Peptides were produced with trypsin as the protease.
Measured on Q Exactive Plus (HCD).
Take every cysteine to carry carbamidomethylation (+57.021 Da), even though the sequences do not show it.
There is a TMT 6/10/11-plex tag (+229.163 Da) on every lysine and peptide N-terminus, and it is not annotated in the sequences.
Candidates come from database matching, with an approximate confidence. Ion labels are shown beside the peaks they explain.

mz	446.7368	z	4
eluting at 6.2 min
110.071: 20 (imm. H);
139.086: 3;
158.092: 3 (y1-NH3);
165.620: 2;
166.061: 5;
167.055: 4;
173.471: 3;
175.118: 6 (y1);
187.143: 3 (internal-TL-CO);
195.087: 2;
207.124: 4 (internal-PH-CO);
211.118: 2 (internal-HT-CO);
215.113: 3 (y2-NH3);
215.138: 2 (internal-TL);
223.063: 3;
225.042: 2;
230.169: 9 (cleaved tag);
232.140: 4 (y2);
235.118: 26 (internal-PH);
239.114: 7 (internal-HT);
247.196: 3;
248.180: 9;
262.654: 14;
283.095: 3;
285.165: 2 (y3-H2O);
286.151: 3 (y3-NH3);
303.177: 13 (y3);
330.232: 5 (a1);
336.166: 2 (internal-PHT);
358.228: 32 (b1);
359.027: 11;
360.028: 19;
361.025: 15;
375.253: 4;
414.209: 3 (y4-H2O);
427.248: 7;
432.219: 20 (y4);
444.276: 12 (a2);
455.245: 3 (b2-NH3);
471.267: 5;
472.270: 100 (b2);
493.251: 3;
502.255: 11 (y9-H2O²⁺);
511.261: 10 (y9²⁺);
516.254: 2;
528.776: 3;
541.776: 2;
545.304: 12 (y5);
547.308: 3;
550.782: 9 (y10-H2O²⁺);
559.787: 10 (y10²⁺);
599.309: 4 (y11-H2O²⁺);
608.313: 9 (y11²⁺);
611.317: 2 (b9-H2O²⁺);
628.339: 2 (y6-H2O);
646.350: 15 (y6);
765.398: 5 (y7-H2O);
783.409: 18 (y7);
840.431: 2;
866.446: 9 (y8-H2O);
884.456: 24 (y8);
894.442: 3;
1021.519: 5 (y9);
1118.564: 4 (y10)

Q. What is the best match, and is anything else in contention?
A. QNPPPHTHTLEAGR 0.90